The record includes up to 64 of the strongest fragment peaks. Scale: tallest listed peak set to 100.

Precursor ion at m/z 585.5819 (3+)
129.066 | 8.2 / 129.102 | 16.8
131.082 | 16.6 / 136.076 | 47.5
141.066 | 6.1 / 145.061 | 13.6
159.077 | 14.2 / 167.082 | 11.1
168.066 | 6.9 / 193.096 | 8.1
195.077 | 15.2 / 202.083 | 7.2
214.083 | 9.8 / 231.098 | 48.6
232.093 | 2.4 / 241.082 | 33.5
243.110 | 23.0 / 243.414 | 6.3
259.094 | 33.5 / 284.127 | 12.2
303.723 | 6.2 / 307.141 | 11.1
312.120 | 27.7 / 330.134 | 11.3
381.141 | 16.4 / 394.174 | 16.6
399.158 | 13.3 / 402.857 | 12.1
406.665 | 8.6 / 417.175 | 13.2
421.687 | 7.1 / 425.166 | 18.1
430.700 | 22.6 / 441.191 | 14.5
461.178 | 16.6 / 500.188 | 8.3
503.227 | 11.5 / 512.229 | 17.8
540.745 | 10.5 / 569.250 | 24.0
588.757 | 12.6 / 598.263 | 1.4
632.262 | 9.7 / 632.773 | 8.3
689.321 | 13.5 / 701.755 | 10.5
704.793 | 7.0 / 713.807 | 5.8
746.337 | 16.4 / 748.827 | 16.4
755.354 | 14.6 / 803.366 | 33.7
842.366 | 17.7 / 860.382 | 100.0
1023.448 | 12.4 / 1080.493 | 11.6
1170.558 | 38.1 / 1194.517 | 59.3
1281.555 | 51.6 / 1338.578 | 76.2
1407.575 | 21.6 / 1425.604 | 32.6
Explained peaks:
131.082  int. AS-CO
136.076  imm. Y
141.066  int. AS-H2O
145.061  int. SG
159.077  int. AS
202.083  int. GSG
214.083  int. SGS-H2O
231.098  a2
232.093  int. SGS
241.082  b2-H2O
243.110  y2
259.094  b2
312.120  b3-H2O
330.134  b3
399.158  b4-H2O
417.175  y4
421.687  y10-H2O²⁺
430.700  y10²⁺
503.227  y11-H2O²⁺
512.229  y11²⁺
540.745  y12²⁺
569.250  y13²⁺
588.757  y14-H2O²⁺
632.262  y15-H2O²⁺
632.773  y15-NH3²⁺
689.321  y7
704.793  b17-NH3²⁺
746.337  y8
748.827  y18²⁺
803.366  y9
842.366  y10-H2O
860.382  y10
1023.448  y11
1194.517  y14
1281.555  y15
1338.578  b16
1407.575  b17-H2O
1425.604  b17
Match: EEASGSGGGYGGGSGKSSHS 0.99
Mods: none
Molecular formula: C68H103N23O32
Precursor error: +5.6 ppm
Matched intensity: 75%
Bonds covered: 14 of 19
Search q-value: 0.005
Protein match: Keratin, type I cytoskeletal 9 (KRT9, P35527)
Position in protein: 604-623
Species: Homo sapiens
Precursor neutral mass: 1753.724 Da

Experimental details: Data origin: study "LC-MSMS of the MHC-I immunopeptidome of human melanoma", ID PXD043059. In terms of species, the sample is from Homo sapiens. Sample details: extract: MHC class I immunoprecipitated peptides. Protease digestion: not performed. The spectra were recorded on orbitrap.